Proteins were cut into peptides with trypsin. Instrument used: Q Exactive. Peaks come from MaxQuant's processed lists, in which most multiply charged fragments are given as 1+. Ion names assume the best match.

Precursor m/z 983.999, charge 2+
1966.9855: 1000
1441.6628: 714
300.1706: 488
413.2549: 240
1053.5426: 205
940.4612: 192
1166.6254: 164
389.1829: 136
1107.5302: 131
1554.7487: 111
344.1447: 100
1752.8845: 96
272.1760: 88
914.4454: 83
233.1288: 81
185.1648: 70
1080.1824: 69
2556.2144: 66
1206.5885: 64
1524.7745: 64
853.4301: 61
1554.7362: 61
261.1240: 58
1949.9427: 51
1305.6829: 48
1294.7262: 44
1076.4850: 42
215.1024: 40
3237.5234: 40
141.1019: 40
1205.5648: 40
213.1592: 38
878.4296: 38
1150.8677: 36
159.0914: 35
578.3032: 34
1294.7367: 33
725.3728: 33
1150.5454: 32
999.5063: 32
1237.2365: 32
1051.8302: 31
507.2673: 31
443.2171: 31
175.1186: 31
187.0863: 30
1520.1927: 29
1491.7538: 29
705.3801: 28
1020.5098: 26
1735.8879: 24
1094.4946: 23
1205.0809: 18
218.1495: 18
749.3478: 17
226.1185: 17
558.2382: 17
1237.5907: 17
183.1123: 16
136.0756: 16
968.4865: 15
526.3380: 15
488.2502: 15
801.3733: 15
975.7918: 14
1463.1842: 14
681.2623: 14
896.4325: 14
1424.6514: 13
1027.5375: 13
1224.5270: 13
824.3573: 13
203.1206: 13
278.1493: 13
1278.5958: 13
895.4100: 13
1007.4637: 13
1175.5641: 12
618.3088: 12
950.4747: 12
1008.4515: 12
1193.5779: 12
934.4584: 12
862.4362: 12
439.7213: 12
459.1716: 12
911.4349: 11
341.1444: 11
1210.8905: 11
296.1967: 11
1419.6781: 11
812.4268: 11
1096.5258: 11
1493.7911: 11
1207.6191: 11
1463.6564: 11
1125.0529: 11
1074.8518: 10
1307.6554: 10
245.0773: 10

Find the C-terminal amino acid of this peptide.
Arginine, R.

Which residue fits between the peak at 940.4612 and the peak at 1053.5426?
With a residue mass of 113.0841, leucine or isoleucine (L/I) matches the gap of 113.0814.

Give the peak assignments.
y1	175.1186
y4	507.2673
y5	578.3032
y6	725.3728
y7	853.4301
y8	940.4612
y9	1053.5426
y10	1166.6254
y11	1294.7262
y12++	705.3801
y13	1524.7745
y14++	812.4268
y15	1752.8845
y16++	934.4584
b2	215.1024
b3	344.1447
b4	443.2171
b5	558.2382
b8	914.4454
b9	1027.5375
b8-H2O	896.4325
prec	1966.9855
int DEVD	459.1716

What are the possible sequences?
* VDEVDDKLLSQFAFNAR, 0.99

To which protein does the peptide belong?
E1 ubiquitin-activating enzyme (NEMVEDRAFT_v1g129964, A7SSG6), residues 326 to 342.

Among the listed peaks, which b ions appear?
b2, b3, b4, b5, b8 and b9.

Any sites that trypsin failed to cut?
1 found, after K7.

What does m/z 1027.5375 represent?
At m/z 1027.5375: b9, corresponding to the first 9 residues (VDEVDDKLL), charge 1+.